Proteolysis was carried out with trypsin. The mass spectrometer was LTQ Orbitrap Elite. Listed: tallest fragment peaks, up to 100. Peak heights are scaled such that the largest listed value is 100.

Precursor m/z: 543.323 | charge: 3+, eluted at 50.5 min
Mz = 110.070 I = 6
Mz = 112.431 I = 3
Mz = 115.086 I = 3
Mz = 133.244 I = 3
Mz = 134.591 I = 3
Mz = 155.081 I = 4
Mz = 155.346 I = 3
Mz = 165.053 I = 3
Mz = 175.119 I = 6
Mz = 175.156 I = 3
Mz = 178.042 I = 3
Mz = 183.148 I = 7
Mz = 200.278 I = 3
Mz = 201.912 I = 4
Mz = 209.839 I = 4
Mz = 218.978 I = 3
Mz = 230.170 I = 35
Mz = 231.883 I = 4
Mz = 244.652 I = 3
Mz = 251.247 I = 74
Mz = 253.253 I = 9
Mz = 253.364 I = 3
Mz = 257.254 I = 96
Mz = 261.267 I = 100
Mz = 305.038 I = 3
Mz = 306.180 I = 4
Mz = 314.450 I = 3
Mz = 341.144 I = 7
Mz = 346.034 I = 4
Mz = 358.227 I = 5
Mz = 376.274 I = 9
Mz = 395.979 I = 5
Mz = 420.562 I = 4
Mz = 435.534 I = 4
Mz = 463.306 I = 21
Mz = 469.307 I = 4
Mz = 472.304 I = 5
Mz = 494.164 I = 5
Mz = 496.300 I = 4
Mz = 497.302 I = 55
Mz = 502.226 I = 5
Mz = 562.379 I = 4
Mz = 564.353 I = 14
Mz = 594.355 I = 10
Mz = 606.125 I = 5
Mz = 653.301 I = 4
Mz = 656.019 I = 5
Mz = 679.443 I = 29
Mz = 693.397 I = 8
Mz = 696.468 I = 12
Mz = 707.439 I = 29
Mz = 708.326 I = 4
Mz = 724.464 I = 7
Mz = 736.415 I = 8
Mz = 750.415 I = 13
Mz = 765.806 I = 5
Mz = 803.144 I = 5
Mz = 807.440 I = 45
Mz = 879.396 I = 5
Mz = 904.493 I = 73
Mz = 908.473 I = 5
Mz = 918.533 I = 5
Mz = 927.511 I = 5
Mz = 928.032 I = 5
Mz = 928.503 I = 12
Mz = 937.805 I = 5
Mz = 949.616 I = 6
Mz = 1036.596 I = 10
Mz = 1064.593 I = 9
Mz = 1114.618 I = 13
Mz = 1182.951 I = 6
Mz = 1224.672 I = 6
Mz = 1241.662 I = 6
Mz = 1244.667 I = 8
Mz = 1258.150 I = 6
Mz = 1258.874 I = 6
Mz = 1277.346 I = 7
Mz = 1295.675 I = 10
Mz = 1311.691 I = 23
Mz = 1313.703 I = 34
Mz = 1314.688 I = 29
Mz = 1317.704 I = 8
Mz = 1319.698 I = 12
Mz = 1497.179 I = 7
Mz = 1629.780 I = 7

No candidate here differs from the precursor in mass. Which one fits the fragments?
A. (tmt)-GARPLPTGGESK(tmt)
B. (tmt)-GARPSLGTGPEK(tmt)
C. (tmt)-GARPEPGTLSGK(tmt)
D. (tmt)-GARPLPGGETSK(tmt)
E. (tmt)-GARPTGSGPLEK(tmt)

Best fit: D

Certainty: 0.99
Peak assignments:
- y(7), 904.493
- b(3)-NH3, 497.302
- y(6), 807.440
- intact tag, 230.170
- b(5)-NH3, 707.439
- y(2), 463.306
- y(3), 564.353
- y(9), 1114.618
- y(5), 750.415
- a(5), 696.468
- b(4)-NH3, 594.355
- y(1), 376.274
- b(9), 1064.593
- y(4), 693.397
- PGGE internal, 341.144
- b(5), 724.464
- b(8)-NH3, 918.533
- b(2), 358.227